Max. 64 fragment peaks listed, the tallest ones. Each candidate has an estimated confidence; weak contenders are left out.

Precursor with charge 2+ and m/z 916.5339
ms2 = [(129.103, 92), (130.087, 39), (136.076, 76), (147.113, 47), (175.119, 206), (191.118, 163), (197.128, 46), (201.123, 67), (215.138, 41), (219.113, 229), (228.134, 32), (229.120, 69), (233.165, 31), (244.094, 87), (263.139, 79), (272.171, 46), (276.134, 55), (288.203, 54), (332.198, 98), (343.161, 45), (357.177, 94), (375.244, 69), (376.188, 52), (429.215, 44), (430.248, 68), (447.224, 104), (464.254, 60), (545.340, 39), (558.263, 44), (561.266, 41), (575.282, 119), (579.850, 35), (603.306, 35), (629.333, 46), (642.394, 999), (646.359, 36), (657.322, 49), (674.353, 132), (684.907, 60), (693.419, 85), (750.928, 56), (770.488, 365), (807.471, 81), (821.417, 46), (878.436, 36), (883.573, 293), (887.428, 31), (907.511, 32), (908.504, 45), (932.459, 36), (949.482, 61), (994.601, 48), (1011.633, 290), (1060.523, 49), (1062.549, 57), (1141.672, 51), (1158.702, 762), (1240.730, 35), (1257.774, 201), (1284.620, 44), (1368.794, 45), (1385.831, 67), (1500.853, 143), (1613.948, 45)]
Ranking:
1. AFLDQVFQLKPGLSLR (confidence 90%)
Molecular formula: C86H138N22O22
Matched intensity: 84%
Backbone bonds with an ion: 12 of 15
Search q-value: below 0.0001
Protein's organism: Homo sapiens
Measured neutral mass: 1831.053 Da
Labelled peaks: 175.119 [y1] | 191.118 [a2] | 201.123 [internal LS] | 219.113 [b2] | 228.134 [internal QV] | 229.120 [internal LD] | 244.094 [internal DQ] | 276.134 [internal FQ] | 288.203 [y2] | 332.198 [b3] | 343.161 [internal DQV] | 357.177 [internal LDQ] | 376.188 [internal FLD] | 429.215 [b4-H2O] | 447.224 [b4] | 545.340 [y5] | 558.263 [b5-NH3] | 575.282 [b5] | 579.850 [y10^2] | 642.394 [y6] | 646.359 [a6] | 657.322 [b6-NH3] | 674.353 [b6] | 684.907 [y12-NH3^2] | 693.419 [y12^2] | 750.928 [y13^2] | 770.488 [y7] | 807.471 [y14^2] | 821.417 [b7] | 883.573 [y8] | 907.511 [p-H2O^2] | 932.459 [b8-NH3] | 949.482 [b8] | 994.601 [y9-NH3] | 1011.633 [y9] | 1141.672 [y10-NH3] | 1158.702 [y10] | 1240.730 [y11-NH3] | 1257.774 [y11] | 1368.794 [y12-NH3] | 1385.831 [y12] | 1500.853 [y13] | 1613.948 [y14]

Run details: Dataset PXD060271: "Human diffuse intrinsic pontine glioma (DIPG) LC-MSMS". Species of origin: Homo sapiens. Whole cell lysates pulled down with anti-Flag affinity gel; eluates run on SDS-PAGE, Coomassie-stained, all bands excised and in-gel digested; LC-MS/MS on Q Exactive HF; proteins searched against human UniProt at 1% FDR. The proteins were cleaved with trypsin. Which instrument and fragmentation? Q Exactive HF and HCD.